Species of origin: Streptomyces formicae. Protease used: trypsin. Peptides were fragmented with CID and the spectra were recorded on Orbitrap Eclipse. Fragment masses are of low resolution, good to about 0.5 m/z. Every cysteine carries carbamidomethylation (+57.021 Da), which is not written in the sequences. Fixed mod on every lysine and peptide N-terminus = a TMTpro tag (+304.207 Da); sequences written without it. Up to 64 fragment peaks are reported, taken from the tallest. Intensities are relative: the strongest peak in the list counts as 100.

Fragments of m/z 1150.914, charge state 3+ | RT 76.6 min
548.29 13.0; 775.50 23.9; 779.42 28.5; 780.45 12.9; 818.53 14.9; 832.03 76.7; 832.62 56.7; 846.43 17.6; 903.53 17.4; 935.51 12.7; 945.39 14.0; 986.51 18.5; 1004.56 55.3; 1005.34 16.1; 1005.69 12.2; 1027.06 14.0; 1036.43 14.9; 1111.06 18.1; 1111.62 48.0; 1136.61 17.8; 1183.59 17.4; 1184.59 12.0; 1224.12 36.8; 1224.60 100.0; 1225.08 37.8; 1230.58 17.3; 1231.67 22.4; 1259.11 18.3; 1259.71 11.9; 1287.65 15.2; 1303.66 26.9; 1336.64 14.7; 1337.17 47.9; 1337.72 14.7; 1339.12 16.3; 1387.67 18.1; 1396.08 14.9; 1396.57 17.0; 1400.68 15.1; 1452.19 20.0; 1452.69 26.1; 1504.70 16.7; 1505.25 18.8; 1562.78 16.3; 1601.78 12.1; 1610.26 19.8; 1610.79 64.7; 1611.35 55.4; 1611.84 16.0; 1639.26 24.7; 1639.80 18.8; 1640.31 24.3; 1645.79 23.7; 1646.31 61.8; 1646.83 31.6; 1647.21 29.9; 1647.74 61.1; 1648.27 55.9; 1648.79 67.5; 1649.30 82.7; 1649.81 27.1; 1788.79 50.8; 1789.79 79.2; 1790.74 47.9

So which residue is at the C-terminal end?
Arginine, R.

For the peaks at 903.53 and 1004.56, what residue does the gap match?
The gap amounts to 101.03; the matching residue is threonine (T) at residue mass 101.05.

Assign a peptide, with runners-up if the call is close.
- NELNAGTPEKPEYSEFTGVTFSPDGR, probability 0.99

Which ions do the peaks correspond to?
1224.60,y19++
832.03,b10++
1610.79,b24++
1004.56,b7
1788.79,y16
1337.17,b19++
779.42,y7
1639.26,b25++
775.50,b4
986.51,b7-H2O
1259.11,b17++
1111.06,y17++
846.43,b5 or y15++
903.53,b6
1183.59,y11
1230.58,b9
1504.70,b22++
1339.12,y22++
1562.78,y14
1287.65,b18++
818.53,a5
1396.08,y23++
1036.43,y10
945.39,b12++
548.29,b2
780.45,y7 M+1
935.51,y9
1184.59,y11 M+1

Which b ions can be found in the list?
b2, b4, b6, b7, b9, b10, b12, b17, b18, b19, b22, b24 and b25.

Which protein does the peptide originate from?
Secreted protein (KY5_1819c, A0A291Q5S1), residues 435 to 460.

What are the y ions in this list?
y7, y9, y10, y11, y14, y16, y17, y19, y22 and y23.

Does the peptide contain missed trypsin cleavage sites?
No site was missed.